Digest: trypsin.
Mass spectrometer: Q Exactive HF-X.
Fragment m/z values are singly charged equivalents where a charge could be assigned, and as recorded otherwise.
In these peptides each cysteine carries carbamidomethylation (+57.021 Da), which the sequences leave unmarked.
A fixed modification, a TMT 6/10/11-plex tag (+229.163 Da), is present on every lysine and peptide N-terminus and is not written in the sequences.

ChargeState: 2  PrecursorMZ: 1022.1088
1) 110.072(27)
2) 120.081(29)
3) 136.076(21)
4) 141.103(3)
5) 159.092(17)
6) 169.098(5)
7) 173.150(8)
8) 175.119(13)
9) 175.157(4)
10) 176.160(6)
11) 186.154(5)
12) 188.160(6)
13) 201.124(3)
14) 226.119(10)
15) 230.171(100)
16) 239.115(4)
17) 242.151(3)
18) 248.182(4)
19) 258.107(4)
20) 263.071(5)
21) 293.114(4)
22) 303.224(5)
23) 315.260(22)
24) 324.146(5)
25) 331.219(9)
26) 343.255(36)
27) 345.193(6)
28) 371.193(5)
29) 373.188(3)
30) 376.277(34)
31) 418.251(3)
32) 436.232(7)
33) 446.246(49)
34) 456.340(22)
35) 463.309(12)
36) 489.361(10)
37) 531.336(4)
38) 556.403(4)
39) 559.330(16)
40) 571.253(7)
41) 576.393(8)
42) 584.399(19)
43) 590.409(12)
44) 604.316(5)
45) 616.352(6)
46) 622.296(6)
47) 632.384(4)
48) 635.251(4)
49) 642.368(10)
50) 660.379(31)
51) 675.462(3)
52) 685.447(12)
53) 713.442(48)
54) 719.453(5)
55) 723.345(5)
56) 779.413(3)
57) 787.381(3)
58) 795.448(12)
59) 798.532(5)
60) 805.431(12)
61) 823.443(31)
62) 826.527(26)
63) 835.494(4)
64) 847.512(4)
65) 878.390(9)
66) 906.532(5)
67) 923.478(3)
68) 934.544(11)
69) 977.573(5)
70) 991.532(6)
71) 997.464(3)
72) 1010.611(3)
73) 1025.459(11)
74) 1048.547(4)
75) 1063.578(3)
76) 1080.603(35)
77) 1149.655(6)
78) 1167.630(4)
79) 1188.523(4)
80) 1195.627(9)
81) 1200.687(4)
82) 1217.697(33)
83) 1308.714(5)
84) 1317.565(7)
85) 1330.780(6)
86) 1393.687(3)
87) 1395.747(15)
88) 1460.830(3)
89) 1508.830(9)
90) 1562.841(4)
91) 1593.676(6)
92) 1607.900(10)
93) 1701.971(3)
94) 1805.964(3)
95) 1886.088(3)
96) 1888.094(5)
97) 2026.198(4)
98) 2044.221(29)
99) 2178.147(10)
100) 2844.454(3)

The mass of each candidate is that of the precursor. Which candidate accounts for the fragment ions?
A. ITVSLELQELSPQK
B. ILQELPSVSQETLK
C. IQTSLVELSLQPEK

Result: B, ILQELPSVSQETLK.

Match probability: 0.99
Interpreted peaks:
230.171: whole tag
713.442: b4
343.255: b1
376.277: y1
1217.697: y9
826.527: b5
456.340: b2
315.260: a1
584.399: b3
685.447: a4
590.409: y3
934.544: y6
489.361: y2
1330.780: y10
371.193: internal LQE
798.532: a5
719.453: y4
556.403: a3
847.512: y5
1010.611: b7